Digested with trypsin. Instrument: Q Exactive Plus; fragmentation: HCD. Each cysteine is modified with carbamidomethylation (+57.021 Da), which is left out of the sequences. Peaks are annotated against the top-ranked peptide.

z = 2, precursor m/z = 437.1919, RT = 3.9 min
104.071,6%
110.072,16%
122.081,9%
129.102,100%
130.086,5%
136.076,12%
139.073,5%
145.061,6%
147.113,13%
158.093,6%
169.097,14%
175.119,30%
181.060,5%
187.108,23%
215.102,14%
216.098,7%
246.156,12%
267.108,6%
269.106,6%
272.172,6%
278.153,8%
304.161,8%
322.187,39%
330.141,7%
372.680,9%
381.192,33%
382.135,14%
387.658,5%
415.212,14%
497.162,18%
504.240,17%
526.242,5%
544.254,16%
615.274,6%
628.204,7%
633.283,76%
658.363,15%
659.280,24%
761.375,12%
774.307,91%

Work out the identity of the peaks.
{"y1": 147.113, "y2": 278.153, "y3": 415.212, "y4": 544.254, "y5": 659.280, "y5^2": 330.141, "y6": 774.307, "y6^2": 387.658, "b2": 215.102, "y1-H2O": 129.102, "y1-NH3": 130.086, "y4-H2O": 526.242, "a2": 187.108, "int. DEH": 382.135, "int. DDEH": 497.162, "imm H": 110.072}

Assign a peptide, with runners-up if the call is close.
VDDEHMK
Probability correct: 99%

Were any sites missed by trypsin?
Missed cleavages: none.

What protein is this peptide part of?
MPN domain-containing protein (AXG93_154s1090, A0A176VL14), residues 1252 to 1258.

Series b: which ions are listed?
b2.

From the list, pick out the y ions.
y1, y2, y3, y4, y5 and y6.